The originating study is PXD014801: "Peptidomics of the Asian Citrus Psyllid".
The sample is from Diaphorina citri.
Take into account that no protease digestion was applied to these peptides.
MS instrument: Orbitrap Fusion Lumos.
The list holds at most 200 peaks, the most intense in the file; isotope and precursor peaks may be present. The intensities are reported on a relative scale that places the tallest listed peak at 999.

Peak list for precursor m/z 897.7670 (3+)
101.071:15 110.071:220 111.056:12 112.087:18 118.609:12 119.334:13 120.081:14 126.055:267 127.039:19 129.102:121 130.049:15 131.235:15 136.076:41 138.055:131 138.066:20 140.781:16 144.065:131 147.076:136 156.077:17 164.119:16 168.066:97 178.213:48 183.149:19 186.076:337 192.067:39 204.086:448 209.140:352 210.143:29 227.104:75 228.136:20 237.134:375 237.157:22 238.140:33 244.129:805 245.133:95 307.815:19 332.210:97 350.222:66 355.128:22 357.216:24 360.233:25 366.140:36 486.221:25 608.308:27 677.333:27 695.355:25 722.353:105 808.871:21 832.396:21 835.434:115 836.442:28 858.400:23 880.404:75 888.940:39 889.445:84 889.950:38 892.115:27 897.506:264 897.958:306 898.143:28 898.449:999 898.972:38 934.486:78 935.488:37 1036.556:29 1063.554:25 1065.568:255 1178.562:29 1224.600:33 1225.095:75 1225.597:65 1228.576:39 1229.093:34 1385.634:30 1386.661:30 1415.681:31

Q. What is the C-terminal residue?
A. Residue: glutamine (Q).

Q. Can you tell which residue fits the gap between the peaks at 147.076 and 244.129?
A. Gap of 97.053 observed, consistent with residue mass 97.053 for proline (P).

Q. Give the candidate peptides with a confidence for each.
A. HVIEENIVEDQGEKENNKDNLPQ 0.99

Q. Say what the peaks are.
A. immonium Q 101.071; immonium H 110.071; y1-NH3 130.049; y1 147.076; a2 209.140; a2 M+1 210.143; y2-NH3 227.104; int. NI 228.136; b2 237.134; b2 M+1 238.140; y2 244.129; y2 M+1 245.133; b3-H2O 332.210; b3 350.222; y3 357.216; int. IEEN 486.221; b5 608.308; b6 722.353; b7 835.434; b7 M+1 836.442; b8 934.486; b8 M+1 935.488; b9 1063.554; b10 1178.562; b21++ 1224.600; b21++ M+1 1225.095; b21++ M+2 1225.597

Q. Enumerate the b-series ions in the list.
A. b2, b3, b5, b6, b7, b8, b9, b10 and b21.